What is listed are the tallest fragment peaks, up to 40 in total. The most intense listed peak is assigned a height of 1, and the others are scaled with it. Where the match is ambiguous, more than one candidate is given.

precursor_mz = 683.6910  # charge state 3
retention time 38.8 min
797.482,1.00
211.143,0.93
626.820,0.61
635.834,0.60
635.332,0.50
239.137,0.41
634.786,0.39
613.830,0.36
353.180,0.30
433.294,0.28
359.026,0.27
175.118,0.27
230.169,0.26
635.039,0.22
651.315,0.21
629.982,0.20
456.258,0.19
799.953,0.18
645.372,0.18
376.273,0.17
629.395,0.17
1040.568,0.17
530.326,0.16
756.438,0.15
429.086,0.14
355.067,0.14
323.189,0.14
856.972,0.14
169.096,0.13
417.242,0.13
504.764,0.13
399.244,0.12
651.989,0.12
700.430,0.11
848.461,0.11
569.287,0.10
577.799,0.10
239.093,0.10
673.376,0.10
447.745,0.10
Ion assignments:
y1 175.12
intact tag 230.17
b2-H3PO4 239.14
b3-H3PO4 353.18
y7^2 399.24
y3 417.24
b6-H3PO4^2 456.26
y4 530.33
b8-H3PO4^2 577.80
y5 629.40
int NSNK[TMT6plex] 673.38
y6 700.43
y11^2 756.44
y7 797.48
y12^2 799.95
y13-NH3^2 848.46
y13^2 856.97
y9 1040.57
Interpretation: [Acetyl]-T[Phospho]LNSNK[TMT6plex]NEPAVILER (0.99)
Molecular formula: C82[13C]4H147N23[15N]O31P
Theoretical neutral mass: 2048.0506 Da
Precursor mass error: +0.3 ppm
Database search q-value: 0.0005
Protein match: 55 kDa erythrocyte membrane protein (mpp1, Q6NWY1)
Location: 2-16
Organism: Danio rerio

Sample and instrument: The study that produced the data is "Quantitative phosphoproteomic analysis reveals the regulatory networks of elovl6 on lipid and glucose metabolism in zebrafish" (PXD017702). The biological source of the sample is Danio rerio. Conditions of this sample: material: liver; extract: IMAC phosphopeptide enrichment; tmt mix: wild type and elovl6 knockout livers. Digest: trypsin. Spectra were acquired by HCD fragmentation; the instrument was Q Exactive Plus.